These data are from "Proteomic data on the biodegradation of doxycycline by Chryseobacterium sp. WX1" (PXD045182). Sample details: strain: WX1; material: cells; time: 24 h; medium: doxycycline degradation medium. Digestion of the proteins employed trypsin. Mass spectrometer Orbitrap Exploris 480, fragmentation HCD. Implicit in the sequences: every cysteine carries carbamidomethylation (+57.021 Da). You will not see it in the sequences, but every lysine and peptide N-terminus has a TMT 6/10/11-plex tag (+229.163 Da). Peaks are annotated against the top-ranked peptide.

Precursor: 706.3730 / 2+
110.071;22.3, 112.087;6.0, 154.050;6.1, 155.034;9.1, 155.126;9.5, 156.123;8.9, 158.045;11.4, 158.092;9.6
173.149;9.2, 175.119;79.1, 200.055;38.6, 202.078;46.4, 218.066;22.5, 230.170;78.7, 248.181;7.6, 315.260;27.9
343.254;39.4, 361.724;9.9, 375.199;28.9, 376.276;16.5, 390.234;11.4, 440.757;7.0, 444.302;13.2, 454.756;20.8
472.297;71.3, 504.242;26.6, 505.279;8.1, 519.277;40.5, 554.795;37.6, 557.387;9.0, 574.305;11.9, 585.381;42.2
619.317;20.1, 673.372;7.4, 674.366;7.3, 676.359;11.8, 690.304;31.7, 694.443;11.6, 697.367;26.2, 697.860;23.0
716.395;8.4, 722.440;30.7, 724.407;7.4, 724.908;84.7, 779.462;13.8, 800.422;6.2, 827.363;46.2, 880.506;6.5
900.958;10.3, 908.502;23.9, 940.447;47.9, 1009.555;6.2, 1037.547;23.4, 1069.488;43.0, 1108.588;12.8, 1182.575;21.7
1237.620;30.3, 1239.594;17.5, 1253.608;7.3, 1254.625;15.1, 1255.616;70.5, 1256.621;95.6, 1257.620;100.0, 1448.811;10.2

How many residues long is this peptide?
10 residues.

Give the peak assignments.
H immonium 110.071, R-NH3 immonium 112.087, y1-NH3 158.092, y1 175.119, whole tag 230.170, a1 315.260, b1 343.254, y3 375.199, b5++ 390.234, a2 444.302, b6++ 454.756, b2 472.297, y4 504.242, b7++ 519.277, b8++ 554.795, a3 557.387, b3 585.381, b9++ 619.317, y6 690.304, a4 694.443, p-H2O++ 697.367, p-NH3++ 697.860, b4 722.440, b5 779.462, y7 827.363, a6 880.506, b6 908.502, y8 940.447, a7 1009.555, b7 1037.547, y9 1069.488, b8 1108.588, b9 1237.620

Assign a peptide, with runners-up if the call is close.
- LELHGEEAER (very strong, 99%)

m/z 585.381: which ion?
m/z 585.381 is identified as b3, representing the first 3 residues (LEL), charge 1+.